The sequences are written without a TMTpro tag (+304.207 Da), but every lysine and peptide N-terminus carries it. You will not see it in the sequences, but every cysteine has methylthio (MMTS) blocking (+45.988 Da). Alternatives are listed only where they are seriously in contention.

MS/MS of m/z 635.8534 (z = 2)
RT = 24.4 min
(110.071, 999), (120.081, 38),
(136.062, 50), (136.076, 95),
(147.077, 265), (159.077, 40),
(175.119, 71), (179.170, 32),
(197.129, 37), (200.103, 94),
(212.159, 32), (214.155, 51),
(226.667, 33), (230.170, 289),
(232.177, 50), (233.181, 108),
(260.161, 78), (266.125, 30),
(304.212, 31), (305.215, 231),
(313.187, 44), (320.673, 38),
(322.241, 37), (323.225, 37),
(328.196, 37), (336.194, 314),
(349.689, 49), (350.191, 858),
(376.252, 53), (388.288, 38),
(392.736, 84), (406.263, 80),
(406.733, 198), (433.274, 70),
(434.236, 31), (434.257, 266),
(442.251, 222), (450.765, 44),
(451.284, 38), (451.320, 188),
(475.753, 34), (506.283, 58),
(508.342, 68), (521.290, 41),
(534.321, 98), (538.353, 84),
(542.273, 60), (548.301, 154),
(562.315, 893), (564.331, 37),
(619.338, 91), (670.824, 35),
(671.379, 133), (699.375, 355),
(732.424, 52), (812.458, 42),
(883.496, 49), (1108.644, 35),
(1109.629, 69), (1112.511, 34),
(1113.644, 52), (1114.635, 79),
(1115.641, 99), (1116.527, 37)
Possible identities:
* EQHLAQLQ (prob. 99%)
Modified residues: only the fixed ones
Formula: C49[13C]7H92N14[15N]2O17
Protein match: YLP motif-containing protein 1 (YLPM1, P49750)
Position in protein: 55-62
Species: Homo sapiens
Cleavage: one end was not made by the enzyme
Peak assignments: 110.071 [imm(H)] | 147.077 [y1] | 200.103 [internal AQ] | 260.161 [y2] | 266.125 [internal QH] | 305.215 [cleaved tag] | 313.187 [internal LAQ] | 406.263 [a1] | 406.733 [b4^2] | 434.257 [b1] | 442.251 [b5^2] | 506.283 [b6^2] | 534.321 [a2] | 562.315 [b2] | 671.379 [a3] | 699.375 [b3] | 812.458 [b4] | 883.496 [b5]

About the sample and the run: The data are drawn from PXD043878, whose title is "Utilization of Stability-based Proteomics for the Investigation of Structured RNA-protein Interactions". Sample: Homo sapiens. The digest was prepared with trypsin. Data were collected with HCD fragmentation on Orbitrap Exploris 480.